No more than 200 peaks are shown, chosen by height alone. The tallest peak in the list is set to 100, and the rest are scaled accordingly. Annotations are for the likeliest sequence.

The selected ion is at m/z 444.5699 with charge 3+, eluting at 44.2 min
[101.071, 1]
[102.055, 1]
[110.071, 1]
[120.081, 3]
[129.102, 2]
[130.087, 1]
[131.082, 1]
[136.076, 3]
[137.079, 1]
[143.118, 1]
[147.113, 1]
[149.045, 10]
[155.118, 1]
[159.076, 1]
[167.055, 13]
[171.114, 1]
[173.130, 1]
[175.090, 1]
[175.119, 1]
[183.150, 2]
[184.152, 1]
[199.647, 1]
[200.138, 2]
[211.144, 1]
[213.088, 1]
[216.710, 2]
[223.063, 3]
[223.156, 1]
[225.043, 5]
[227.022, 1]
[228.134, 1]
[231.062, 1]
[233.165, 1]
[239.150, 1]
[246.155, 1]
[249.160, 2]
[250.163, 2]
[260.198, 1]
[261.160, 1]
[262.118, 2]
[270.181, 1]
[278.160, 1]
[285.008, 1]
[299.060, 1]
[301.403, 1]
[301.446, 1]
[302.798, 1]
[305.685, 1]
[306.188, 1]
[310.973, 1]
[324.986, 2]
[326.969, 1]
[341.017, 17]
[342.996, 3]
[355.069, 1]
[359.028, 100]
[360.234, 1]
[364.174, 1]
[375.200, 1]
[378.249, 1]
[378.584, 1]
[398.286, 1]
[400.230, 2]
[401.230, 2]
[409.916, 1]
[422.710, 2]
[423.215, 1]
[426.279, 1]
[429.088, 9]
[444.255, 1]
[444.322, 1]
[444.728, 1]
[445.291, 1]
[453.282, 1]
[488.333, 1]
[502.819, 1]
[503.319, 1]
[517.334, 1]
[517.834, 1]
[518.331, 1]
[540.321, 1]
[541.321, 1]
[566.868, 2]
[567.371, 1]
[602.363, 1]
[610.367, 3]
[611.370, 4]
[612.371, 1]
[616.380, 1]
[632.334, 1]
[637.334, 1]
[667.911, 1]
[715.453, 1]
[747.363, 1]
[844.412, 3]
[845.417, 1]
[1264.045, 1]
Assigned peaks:
175.119  y1 +R
246.155  y2 +A
632.334  y5 +EKE
747.363  y6 +D
844.412  y7 +P
422.710  y7²⁺
261.160  b2 +IF
375.200  b3 +N
233.165  a2
102.055  imm(E)
120.081  imm(F)
423.215  y7²⁺+i
845.417  y7+i
Suggested sequence: IFNIPDEKEAR [0.60]
Precursor neutral mass: 1330.688 Da

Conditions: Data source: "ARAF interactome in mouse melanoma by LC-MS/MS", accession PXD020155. Organism: Mus musculus. Cleaved with trypsin. Which instrument and fragmentation? Q Exactive HF-X and HCD.